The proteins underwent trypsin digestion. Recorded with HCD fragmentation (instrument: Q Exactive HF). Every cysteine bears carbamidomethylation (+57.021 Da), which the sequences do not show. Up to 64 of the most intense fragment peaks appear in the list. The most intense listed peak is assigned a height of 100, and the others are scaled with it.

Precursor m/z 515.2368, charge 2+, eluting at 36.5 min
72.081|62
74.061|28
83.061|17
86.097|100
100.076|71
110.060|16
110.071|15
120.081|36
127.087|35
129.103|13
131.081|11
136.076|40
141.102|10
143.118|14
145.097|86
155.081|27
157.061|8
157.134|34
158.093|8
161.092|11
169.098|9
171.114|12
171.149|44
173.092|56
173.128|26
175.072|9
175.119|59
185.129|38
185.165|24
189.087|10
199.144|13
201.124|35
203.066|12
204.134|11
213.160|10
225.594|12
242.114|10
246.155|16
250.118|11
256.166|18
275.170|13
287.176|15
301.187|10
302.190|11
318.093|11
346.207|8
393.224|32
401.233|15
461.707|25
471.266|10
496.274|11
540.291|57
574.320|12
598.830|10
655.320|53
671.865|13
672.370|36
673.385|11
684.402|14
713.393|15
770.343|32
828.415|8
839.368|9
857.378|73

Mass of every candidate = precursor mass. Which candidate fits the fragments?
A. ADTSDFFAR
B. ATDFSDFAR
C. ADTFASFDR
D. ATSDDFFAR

D, which is ATSDDFFAR.

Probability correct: 99%
Peak annotations:
175.119,y1
246.155,y2
393.224,y3
540.291,y4
655.320,y5
770.343,y6
857.378,y7
173.092,b2
158.093,y1-NH3
839.368,y7-H2O
155.081,b2-H2O
242.114,b3-H2O
145.097,a2
318.093,int. SDD
74.061,imm T
120.081,imm F